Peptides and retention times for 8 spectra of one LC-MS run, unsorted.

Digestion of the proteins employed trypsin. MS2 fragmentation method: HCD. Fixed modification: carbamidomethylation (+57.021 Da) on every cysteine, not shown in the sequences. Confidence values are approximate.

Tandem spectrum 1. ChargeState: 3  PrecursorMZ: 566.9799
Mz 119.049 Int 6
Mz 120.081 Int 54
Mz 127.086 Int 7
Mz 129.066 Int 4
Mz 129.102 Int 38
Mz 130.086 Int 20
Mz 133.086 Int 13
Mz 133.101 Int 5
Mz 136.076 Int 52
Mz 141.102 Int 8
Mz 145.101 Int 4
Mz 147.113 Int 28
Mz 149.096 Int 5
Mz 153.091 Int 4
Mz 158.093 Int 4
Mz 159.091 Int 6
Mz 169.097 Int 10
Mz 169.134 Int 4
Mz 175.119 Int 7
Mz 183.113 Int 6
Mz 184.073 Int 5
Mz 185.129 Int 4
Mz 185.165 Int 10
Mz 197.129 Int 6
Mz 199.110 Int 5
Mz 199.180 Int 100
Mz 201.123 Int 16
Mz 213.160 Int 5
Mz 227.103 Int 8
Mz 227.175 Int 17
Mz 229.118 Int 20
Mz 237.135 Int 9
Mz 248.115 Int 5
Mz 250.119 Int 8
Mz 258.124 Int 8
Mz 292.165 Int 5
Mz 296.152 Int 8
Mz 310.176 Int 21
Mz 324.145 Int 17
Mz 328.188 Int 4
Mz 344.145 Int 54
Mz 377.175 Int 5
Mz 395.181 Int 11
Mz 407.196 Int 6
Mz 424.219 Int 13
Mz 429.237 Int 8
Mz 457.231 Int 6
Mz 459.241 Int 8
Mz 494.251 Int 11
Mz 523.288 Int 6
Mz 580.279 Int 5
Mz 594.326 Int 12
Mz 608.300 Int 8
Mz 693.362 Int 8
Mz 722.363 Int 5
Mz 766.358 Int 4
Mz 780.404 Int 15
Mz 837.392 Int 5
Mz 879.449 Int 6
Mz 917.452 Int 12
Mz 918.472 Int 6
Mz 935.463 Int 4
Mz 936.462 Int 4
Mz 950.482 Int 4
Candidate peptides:
#1 LILDDLVHWAVNYK (near certain)
Peak assignments: y1 +K 147.11, y2 +Y 310.18, y3 +N 424.22, y4 +V 523.29, y5 +A 594.33, y6 +W 780.40, b2 +LI 227.18, y1-H2O 129.10, y1-NH3 130.09, y2-H2O 292.17, y3-NH3 407.20, a2 199.18, internal DLV 328.19, internal LDD 344.15, internal HWA 395.18, internal ILDD 457.23, internal VHWA 494.25, immonium Y 136.08, immonium W 159.09
RT: 70.4 min

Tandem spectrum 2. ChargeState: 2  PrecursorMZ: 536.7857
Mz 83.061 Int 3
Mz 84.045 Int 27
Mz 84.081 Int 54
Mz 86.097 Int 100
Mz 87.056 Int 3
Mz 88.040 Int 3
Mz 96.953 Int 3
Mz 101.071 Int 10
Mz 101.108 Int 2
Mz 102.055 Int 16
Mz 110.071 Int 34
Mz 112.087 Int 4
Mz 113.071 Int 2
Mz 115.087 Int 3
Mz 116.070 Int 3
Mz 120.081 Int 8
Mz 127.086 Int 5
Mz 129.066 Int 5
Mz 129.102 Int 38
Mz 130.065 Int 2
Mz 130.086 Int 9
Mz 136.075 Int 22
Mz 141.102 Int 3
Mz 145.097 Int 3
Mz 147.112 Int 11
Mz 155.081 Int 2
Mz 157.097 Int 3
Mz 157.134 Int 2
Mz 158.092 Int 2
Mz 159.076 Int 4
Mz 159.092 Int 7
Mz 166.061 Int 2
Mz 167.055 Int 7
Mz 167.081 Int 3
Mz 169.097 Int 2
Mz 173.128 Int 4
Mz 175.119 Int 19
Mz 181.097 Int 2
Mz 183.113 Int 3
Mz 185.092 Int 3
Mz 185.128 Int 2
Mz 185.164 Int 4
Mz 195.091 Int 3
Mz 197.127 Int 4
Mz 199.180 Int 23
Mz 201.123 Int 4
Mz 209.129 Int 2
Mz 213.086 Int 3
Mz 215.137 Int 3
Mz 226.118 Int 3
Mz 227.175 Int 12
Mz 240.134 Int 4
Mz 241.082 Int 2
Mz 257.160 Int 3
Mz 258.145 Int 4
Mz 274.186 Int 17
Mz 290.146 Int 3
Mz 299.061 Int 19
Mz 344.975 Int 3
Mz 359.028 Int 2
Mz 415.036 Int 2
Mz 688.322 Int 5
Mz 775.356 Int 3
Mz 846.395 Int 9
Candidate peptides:
#1 LLASPSDDVR (near certain)
Peak assignments: y1 +R 175.12, y2 +V 274.19, y6 688.32, y7 +S 775.36, y8 +A 846.40, b2 +LL 227.18, y1-NH3 158.09, y2-NH3 257.16, a2 199.18, immonium L/I 86.10, immonium D 88.04, immonium R-NH3 112.09
RT: 21.7 min

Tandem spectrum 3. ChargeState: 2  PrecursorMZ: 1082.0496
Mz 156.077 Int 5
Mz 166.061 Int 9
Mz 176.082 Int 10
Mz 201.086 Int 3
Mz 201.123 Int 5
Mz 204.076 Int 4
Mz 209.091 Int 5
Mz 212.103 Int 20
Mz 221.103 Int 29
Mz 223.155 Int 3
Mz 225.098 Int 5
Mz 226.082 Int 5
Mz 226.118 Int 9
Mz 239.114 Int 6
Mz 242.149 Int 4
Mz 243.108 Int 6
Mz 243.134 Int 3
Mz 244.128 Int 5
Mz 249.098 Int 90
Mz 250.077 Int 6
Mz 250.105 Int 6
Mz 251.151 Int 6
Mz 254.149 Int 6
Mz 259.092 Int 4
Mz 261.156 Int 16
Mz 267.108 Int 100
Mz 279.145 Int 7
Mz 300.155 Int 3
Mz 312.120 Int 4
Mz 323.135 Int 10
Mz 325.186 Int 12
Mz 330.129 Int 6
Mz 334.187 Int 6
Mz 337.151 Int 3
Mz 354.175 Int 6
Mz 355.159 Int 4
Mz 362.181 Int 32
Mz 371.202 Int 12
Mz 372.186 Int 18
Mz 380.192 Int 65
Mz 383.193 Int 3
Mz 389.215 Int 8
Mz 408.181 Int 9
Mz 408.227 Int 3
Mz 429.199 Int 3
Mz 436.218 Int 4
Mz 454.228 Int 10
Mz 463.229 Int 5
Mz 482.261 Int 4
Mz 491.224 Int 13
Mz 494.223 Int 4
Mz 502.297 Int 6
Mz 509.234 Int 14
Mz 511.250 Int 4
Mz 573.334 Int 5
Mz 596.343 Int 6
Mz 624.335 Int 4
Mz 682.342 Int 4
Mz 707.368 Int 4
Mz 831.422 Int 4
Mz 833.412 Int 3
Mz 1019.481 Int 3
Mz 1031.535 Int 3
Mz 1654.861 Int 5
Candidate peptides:
#1 EHLEPNLEGLTVEEAIQNK (near certain)
Peak assignments: y2 +NK 261.16, y3 +Q 389.22, y4 +I 502.30, y5 +A 573.33, y7 +EE 831.42, y9 +TV 1031.54, y15 1654.86, b2 +EH 267.11, b3 +L 380.19, b4 +E 509.23, b7 +PNL 833.41, b9 +EG 1019.48, y2-NH3 244.13, y3-H2O 371.20, y3-NH3 372.19, b2-H2O 249.10, b3-H2O 362.18, b4-H2O 491.22, a2 239.11, internal EA 201.09, internal TV 201.12, internal PN 212.10, internal HL-CO 223.16, internal IQ 242.15, internal QN 243.11, internal LE 243.13, internal HL 251.15, internal EE 259.09, internal LEG 300.16, internal EEA-H2O 312.12, internal PNL 325.19, internal EEA 330.13, internal VEEA 429.20, internal LEPN 454.23, internal PNLEG 511.25, internal PNLEGL 624.34
RT: 52.2 min

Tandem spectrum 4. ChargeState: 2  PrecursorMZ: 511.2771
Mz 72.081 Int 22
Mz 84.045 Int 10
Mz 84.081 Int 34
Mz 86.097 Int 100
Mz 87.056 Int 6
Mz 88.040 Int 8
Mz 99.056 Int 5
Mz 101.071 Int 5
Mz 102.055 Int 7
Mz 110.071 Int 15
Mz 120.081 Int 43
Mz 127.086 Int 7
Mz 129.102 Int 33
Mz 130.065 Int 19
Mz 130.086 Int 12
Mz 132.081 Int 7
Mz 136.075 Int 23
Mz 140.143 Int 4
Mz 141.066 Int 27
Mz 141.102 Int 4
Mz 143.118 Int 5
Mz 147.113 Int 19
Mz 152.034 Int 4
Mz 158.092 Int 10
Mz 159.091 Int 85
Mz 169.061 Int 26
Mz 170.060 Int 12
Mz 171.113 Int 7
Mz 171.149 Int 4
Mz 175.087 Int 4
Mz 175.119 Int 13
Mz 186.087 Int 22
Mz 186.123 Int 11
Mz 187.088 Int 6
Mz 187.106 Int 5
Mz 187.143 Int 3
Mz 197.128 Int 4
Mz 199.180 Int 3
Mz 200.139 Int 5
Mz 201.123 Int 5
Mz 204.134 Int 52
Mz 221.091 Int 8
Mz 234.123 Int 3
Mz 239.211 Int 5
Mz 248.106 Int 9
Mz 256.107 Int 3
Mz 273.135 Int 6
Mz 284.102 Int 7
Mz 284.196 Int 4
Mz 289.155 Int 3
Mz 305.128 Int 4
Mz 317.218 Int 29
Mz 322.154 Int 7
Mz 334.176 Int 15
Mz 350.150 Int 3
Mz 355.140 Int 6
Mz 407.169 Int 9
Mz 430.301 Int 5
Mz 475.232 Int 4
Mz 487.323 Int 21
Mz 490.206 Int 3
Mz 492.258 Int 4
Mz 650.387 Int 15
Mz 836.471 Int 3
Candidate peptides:
#1 ANWYGLLGK (near certain)
Peak assignments: y1 +K 147.11, y2 +G 204.13, y3 +L 317.22, y4 +L 430.30, y5 +G 487.32, y6 +Y 650.39, y7 +W 836.47, b2 +AN 186.09, y1-H2O 129.10, y1-NH3 130.09, y2-H2O 186.12, y2-NH3 187.11, b2-NH3 169.06, b3-NH3 355.14, a2 158.09, internal GL-CO 143.12, internal GL 171.11, internal YG 221.09, internal GLL 284.20, internal WY-CO 322.15, internal YGL 334.18, internal WY 350.15, internal WYG 407.17, immonium K-NH3 84.08, immonium L/I 86.10, immonium N 87.06, immonium Y 136.08, immonium W 159.09
RT: 50.4 min

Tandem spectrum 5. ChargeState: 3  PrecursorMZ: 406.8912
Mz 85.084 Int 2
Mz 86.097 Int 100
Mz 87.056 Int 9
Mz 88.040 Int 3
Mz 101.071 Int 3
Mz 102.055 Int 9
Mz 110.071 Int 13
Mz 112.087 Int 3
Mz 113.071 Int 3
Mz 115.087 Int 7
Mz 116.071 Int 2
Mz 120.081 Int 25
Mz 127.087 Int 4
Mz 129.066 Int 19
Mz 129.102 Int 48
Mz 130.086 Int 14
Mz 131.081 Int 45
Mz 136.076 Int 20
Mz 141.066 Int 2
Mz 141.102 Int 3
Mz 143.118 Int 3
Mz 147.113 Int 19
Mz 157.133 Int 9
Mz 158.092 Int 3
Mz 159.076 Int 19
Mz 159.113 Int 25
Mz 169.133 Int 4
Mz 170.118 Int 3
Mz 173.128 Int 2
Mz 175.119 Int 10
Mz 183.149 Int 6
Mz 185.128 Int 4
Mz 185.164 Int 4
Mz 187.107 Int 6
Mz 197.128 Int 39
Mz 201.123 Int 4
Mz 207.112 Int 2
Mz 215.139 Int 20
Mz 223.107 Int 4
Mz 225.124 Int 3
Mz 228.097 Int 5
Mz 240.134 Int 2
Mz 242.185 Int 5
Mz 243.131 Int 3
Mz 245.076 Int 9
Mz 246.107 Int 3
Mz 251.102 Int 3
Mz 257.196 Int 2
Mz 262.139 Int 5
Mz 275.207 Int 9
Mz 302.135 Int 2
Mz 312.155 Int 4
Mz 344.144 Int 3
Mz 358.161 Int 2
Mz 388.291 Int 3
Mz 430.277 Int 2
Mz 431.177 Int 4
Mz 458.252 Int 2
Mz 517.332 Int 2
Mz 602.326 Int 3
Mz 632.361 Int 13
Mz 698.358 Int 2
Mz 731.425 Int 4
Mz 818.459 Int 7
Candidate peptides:
#1 EISASVDELKK (near certain)
Peak assignments: y1 +K 147.11, y2 +K 275.21, y3 +L 388.29, y4 +E 517.33, y5 +D 632.36, y6 +V 731.43, y7 +S 818.46, b2 +EI 243.13, y1-H2O 129.10, y1-NH3 130.09, y2-H2O 257.20, b2-H2O 225.12, b3-H2O 312.16, a1 102.06, a2 215.14, internal SAS-H2O 228.10, internal SAS 246.11, internal SVD 302.14, internal VDE 344.14, internal DEL 358.16, internal SVDE 431.18, immonium L/I 86.10, immonium D 88.04
RT: 20.7 min

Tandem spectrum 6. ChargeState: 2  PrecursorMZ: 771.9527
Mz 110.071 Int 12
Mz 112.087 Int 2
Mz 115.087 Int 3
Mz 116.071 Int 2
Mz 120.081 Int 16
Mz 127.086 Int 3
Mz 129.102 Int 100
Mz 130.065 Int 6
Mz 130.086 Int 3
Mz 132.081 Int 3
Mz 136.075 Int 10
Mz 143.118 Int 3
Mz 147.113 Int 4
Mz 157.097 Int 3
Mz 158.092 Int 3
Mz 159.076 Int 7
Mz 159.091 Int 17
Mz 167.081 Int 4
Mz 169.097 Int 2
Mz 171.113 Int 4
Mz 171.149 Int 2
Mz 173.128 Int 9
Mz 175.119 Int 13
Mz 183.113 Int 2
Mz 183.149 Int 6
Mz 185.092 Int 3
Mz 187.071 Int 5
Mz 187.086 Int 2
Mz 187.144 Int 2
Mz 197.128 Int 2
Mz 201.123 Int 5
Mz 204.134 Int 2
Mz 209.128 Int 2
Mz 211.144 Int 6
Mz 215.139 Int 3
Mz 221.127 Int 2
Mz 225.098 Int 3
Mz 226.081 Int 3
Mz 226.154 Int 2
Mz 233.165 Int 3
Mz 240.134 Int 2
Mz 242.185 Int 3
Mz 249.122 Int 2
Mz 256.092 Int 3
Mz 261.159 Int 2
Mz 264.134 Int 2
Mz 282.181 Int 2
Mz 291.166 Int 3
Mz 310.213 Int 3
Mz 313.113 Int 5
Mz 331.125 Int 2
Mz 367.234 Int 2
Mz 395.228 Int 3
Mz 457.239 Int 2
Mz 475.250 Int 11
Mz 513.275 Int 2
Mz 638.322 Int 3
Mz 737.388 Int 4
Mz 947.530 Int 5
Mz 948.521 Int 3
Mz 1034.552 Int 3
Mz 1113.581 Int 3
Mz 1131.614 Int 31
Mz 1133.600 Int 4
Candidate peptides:
#1 LGIKPSPIVAAFSSR (near certain)
Peak assignments: y1 +R 175.12, y6 638.32, y7 +V 737.39, y9 +PI 947.53, y10 +S 1034.55, y11 +P 1131.61, b2 +LG 171.11, y1-NH3 158.09, a2 143.12, internal PIV 310.21, internal PSPI 395.23, immonium R-NH3 112.09, immonium F 120.08
RT: 46.0 min

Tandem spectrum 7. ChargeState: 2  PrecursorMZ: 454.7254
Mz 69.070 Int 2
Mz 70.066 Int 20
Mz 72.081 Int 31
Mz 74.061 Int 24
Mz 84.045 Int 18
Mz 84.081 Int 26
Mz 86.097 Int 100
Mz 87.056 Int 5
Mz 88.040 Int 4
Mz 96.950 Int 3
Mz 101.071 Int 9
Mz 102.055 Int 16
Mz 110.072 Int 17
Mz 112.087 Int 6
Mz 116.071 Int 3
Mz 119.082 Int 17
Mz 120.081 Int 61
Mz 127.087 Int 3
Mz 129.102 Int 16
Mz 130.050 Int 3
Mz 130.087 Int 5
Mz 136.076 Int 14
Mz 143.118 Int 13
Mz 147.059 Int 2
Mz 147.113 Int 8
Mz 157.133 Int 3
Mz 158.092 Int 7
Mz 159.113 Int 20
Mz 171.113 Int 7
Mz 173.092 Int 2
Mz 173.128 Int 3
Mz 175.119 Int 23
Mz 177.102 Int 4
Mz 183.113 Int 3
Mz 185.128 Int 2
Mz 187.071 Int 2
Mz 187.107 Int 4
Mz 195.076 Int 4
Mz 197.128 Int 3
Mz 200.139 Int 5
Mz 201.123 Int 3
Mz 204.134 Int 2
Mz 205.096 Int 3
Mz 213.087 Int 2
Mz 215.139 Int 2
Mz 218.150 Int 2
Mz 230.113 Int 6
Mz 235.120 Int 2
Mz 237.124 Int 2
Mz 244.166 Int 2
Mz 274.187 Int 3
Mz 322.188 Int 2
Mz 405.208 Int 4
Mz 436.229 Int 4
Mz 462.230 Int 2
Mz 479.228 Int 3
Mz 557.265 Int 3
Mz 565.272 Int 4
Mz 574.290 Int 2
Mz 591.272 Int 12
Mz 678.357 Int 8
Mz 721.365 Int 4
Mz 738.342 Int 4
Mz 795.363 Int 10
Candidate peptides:
#1 LGFGETER (near certain)
Peak assignments: y1 +R 175.12, y3 +TE 405.21, y5 +GE 591.27, y6 +F 738.34, y7 +G 795.36, b2 +LG 171.11, y1-NH3 158.09, a2 143.12, immonium T 74.06, immonium E-H2O 84.05, immonium L/I 86.10, immonium E 102.06, immonium R-NH3 112.09, immonium F 120.08
RT: 21.5 min

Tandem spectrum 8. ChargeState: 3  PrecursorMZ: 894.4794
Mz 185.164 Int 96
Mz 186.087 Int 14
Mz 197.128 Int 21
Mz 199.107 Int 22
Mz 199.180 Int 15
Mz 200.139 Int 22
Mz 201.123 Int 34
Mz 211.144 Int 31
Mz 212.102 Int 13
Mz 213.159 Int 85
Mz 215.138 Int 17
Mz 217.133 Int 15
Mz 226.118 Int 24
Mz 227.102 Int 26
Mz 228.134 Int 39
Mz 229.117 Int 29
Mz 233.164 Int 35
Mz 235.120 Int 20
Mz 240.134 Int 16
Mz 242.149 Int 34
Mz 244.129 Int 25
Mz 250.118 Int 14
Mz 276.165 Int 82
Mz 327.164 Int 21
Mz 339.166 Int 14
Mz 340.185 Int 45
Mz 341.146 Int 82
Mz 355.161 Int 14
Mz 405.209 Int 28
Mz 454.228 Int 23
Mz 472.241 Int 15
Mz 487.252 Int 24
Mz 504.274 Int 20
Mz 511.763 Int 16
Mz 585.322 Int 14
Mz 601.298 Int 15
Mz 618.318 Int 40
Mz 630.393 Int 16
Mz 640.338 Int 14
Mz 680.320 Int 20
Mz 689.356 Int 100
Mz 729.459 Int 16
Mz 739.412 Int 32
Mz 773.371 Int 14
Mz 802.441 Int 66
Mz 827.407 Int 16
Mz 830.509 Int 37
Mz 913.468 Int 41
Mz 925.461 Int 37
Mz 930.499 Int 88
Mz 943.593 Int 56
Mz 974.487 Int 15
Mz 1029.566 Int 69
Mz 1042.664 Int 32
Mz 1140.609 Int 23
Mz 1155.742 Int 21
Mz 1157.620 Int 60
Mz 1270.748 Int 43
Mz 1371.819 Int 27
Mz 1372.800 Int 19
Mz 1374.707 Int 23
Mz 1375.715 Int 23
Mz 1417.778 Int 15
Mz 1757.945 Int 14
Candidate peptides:
#1 VILDGSPENPLEFIQVQIANVETR (near certain)
Peak assignments: y2 +TR 276.17, y3 +E 405.21, y4 +V 504.27, y5 +N 618.32, y6 +A 689.36, y7 +I 802.44, y8 +Q 930.50, y9 +V 1029.57, y10 +Q 1157.62, y12 +FI 1417.78, b2 +VI 213.16, b6 585.32, b9 +PEN 925.46, y4-NH3 487.25, y4-NH3²⁺ 244.13, y5-NH3 601.30, y8-NH3 913.47, a2 185.16, internal AN 186.09, internal PE-CO 199.11, internal QV-CO 200.14, internal LD-CO 201.12, internal PL 211.14, internal NP 212.10, internal PE 227.10, internal QV 228.13, internal LD 229.12, internal IQ 242.15, internal PLE 340.19, internal PEN 341.15, internal ENPL 454.23, internal PENPLE 680.32
Looks chimeric with: SGVTATDLVLTVTQILR/2 at m/z 894.02, with y5 630.39, y6 729.46, y7 830.51, y8 943.59, y9 1042.66, y10 1155.74, y12 1371.82
RT: 75.1 min